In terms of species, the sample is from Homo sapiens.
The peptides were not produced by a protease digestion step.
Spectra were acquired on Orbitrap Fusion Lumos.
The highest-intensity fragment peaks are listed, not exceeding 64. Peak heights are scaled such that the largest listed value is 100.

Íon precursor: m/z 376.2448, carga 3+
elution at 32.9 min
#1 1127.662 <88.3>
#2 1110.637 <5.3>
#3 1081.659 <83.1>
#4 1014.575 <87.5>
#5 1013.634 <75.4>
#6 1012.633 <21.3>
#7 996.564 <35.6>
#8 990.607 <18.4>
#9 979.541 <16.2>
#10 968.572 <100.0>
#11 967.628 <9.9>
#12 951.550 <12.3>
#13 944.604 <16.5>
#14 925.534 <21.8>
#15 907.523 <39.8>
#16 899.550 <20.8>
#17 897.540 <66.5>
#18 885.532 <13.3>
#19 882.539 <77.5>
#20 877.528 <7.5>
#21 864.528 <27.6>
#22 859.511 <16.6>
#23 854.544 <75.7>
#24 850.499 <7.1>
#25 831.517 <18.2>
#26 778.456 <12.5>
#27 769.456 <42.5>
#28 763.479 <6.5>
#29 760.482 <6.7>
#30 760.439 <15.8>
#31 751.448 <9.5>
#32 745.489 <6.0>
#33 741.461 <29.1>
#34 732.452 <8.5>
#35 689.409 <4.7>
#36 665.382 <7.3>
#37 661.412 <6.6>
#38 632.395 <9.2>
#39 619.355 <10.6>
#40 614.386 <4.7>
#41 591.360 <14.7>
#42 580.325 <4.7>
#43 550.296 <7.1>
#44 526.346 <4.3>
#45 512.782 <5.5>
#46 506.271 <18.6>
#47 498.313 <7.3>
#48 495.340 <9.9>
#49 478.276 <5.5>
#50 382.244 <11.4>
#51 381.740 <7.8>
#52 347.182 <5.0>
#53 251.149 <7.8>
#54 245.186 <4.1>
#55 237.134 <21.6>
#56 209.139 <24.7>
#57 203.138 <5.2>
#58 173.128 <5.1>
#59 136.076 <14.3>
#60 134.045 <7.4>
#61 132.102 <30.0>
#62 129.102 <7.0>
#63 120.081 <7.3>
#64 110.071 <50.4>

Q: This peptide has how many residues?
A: Its length is 9 residues.

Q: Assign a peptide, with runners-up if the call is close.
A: LPRLKHHLL - 95%

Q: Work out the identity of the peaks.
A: 110.071: Imm-H; 132.102: y1+; 245.186: y2+; 382.244: y3+; 495.340: int PRLK; 498.313: b8++; 632.395: int PRLKH; 745.489: b6+; 760.482: y6+; 769.456: int PRLKHH; 854.544: a7+; 864.528: b7-H2O+; 882.539: b7+; 899.550: y7-NH3+; 1013.634: y8+

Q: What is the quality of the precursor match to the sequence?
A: Error in ppm: -0.8 (calculated m/z 376.2451).

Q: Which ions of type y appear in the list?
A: y1, y2, y3, y6 and y8.